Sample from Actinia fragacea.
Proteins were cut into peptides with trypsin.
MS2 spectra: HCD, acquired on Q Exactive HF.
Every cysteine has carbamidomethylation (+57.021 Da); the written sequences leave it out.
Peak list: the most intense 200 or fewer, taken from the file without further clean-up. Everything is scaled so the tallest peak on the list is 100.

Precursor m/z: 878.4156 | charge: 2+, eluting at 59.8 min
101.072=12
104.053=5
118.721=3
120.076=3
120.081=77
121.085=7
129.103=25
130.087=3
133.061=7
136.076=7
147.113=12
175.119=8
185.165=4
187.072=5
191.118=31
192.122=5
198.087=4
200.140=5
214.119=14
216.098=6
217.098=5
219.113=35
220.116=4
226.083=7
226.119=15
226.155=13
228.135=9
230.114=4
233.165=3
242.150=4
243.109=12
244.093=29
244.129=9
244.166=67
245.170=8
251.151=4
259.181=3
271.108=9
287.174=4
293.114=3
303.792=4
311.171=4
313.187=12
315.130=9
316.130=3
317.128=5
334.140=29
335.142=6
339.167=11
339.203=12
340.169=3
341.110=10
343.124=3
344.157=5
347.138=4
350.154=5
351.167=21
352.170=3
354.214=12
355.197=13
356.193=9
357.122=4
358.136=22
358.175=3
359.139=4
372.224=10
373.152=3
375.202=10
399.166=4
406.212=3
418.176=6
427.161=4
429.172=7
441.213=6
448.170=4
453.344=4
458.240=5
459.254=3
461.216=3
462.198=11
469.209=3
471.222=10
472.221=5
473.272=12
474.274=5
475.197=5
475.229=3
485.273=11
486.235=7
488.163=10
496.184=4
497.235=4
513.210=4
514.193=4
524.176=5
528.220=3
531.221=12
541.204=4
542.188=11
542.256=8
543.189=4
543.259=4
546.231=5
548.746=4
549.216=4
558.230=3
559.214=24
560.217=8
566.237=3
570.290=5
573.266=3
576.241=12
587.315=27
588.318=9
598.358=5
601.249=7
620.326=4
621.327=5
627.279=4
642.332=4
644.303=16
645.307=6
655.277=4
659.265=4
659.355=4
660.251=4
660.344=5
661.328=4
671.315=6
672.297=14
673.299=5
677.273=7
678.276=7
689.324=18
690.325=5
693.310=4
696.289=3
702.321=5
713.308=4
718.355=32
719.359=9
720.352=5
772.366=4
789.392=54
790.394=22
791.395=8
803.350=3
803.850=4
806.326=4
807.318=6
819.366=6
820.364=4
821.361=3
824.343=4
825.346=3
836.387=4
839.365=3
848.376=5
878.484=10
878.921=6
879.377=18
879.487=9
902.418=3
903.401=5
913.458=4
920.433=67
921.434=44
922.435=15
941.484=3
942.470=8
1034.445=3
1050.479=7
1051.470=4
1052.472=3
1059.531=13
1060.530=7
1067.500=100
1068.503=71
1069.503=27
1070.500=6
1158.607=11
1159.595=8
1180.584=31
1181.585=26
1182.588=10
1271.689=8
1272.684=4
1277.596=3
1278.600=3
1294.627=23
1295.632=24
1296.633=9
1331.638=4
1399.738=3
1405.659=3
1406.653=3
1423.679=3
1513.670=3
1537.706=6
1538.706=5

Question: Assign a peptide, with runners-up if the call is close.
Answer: FADQNLFMAMNTQPK
How sure: confident

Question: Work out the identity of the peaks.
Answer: 147.113 (y1), 244.166 (y2), 372.224 (y3), 473.272 (y4), 587.315 (y5), 718.355 (y6), 789.392 (y7), 920.433 (y8), 1067.500 (y9), 1180.584 (y10), 1294.627 (y11), 1537.706 (y13), 219.113 (b2), 334.140 (b3), 462.198 (b4), 576.241 (b5), 689.324 (b6), 836.387 (b7), 129.103 (y1-H2O), 130.087 (y1-NH3), 226.155 (y2-H2O), 354.214 (y3-H2O), 355.197 (y3-NH3), 570.290 (y5-NH3), 772.366 (y7-NH3), 902.418 (y8-H2O), 903.401 (y8-NH3), 1050.479 (y9-NH3), 1277.596 (y11-NH3), 1405.659 (y12-NH3), 558.230 (b5-H2O), 559.214 (b5-NH3), 671.315 (b6-H2O), 672.297 (b6-NH3), 819.366 (b7-NH3), 191.118 (a2), 661.328 (a6), 187.072 (int(AD)), 198.087 (int(NT-H2O)), 200.140 (int(NL-CO)), 216.098 (int(NT)), 226.119 (int(QP)), 228.135 (int(NL)), 230.114 (int(TQ)), 243.109 (int(QN)), 244.093 (int(DQ)), 315.130 (int(ADQ)), 317.128 (int(AMN)), 344.157 (int(NTQ)), 347.138 (int(MNT)), 350.154 (int(FMA)), 356.193 (int(QNL)), 358.136 (int(DQN)), 375.202 (int(NLF)), 418.176 (int(AMNT)), 429.172 (int(ADQN)), 448.170 (int(MAMN)), 471.222 (int(DQNL)), 475.197 (int(MNTQ)), 101.072 (imm. Q), 104.053 (imm. M), 120.081 (imm. F), 121.085 (imm. F isotope), 192.122 (a2 isotope), 220.116 (b2 isotope), 245.170 (y2 isotope), 316.130 (int(ADQ) isotope), 335.142 (b3 isotope), 359.139 (int(DQN) isotope), 472.221 (int(DQNL) isotope), 474.274 (y4 isotope), 560.217 (b5-NH3 isotope), 588.318 (y5 isotope), 673.299 (b6-NH3 isotope), 690.325 (b6 isotope), 719.359 (y6 isotope), 790.394 (y7 isotope), 791.395 (y7 2nd isotope), 820.364 (b7-NH3 isotope), 821.361 (b7-NH3 2nd isotope), 921.434 (y8 isotope), 922.435 (y8 2nd isotope), 1068.503 (y9 isotope), 1069.503 (y9 2nd isotope), 1070.500 (y9 3rd isotope), 1181.585 (y10 isotope), 1182.588 (y10 2nd isotope), 1278.600 (y11-NH3 isotope), 1295.632 (y11 isotope), 1296.633 (y11 2nd isotope), 1406.653 (y12-NH3 isotope), 1538.706 (y13 isotope)

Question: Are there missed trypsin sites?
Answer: No site was missed.

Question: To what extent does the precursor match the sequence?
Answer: The error is +2.6 ppm, given a calculated m/z of 878.4133.

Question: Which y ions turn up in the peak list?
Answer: y1, y2, y3, y4, y5, y6, y7, y8, y9, y10, y11 and y13.

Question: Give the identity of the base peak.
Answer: The peak at m/z 1067.500 is assigned to y9, which represents the last 9 residues (FMAMNTQPK), charge 1+.